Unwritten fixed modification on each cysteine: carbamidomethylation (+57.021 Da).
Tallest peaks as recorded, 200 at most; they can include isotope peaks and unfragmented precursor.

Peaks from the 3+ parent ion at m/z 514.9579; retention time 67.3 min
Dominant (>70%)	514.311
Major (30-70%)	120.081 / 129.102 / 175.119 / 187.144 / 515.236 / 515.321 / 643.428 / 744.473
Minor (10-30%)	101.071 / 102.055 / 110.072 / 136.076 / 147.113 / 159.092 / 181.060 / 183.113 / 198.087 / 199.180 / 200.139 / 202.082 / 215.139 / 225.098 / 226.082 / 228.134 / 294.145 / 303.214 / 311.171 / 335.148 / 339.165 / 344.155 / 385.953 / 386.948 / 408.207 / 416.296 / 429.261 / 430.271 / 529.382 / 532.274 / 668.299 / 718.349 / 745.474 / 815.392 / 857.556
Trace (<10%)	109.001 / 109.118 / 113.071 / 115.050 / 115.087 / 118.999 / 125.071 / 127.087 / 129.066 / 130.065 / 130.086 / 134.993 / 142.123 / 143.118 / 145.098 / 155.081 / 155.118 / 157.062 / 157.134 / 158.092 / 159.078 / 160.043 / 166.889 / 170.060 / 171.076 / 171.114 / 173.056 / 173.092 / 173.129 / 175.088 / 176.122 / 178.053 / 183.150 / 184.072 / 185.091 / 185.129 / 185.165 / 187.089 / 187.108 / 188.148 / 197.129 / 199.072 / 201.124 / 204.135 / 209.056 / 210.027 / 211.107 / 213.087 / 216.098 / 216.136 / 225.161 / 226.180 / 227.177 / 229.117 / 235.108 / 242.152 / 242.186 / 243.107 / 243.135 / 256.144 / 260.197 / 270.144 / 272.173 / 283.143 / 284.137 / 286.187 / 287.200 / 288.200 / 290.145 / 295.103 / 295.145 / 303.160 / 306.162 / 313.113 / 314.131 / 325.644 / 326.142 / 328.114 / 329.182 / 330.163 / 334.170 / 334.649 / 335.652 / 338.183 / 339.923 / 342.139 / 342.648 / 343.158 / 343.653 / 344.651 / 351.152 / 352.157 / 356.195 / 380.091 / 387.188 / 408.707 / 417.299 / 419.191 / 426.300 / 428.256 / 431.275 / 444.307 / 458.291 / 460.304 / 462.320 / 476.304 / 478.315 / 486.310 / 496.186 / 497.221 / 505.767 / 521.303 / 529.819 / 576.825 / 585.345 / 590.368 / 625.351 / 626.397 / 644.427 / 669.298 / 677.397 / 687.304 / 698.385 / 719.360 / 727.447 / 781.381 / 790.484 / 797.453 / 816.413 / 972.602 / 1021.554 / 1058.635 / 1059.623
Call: QNLESNLTNLIKR 99%
Mass error: -0.4 ppm | Matched intensity: 27% | Organism: Homo sapiens | Neutral mass: 1541.852 Da | Residues whose order the peaks leave open: Q1-N2, S5-N6
Assignments: y1 175.119; y2 303.214; y3 416.296; y4 529.382; y5 643.428; y6 744.473; y7 857.556; y9 1058.635; y9²⁺ 529.819; b2 243.107; b3 356.195; y1-NH3 158.092; y2-NH3 286.187; y3-NH3²⁺ 200.139; y5-NH3 626.397; y6-NH3 727.447; y9-NH3²⁺ 521.303; b2-H2O 225.098; b2-NH3 226.082; b3-H2O 338.183; b3-NH3 339.165; b6-H2O 668.299; b7-H2O 781.381; a1 101.071; int(NLT-H2O) 311.171; int(NLT) 329.182; E immonium 102.055; y1 iso1 176.122; y3 iso1 417.299; y5 iso1 644.427; b6-H2O iso1 669.298; y6 iso1 745.474

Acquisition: Sample origin: Homo sapiens. The peptides come from proteins digested with trypsin. The peptide ions were fragmented by HCD.